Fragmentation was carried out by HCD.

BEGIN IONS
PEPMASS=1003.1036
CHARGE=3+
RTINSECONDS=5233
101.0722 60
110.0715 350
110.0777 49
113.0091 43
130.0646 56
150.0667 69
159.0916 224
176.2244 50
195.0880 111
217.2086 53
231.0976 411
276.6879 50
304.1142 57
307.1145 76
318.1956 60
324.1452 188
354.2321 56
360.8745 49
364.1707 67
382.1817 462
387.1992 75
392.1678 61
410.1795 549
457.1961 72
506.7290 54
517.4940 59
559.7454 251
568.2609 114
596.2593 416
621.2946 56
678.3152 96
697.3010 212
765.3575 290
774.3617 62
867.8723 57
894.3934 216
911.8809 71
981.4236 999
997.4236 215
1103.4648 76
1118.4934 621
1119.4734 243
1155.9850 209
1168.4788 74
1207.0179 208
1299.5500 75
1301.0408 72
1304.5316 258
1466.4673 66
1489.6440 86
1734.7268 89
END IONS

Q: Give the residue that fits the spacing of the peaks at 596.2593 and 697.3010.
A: The difference is 101.0417, which corresponds to threonine (T), residue mass 101.0477.

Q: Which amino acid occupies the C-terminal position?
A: Aspartate (D).

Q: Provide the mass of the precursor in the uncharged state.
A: Subtract 1.00728 from the m/z and multiply the result by 3: 3006.289 Da.

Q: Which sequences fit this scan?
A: GSAGHWTSESSVSGSTGQWHSESGSFRPD
Estimated probability: 99%
Next best: none close

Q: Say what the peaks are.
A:
mz,ion
101.0722,Q immonium
110.0715,H immonium
159.0916,W immonium
195.0880,int GH
231.0976,y2
304.1142,int SES
324.1452,int HW
382.1817,a5
387.1992,y3
392.1678,b5-18
410.1795,b5
457.1961,b9(2+)
559.7454,y10(2+)
568.2609,a6
596.2593,b6
621.2946,y5
678.3152,y6
697.3010,b7
765.3575,y7
867.8723,y16(2+)
894.3934,y8
981.4236,y9
997.4236,p-17(3+)
1103.4648,y21-18(2+)
1118.4934,y10
1155.9850,y22(2+)
1168.4788,b12-18
1299.5500,y24(2+)
1489.6440,y13
1734.7268,y16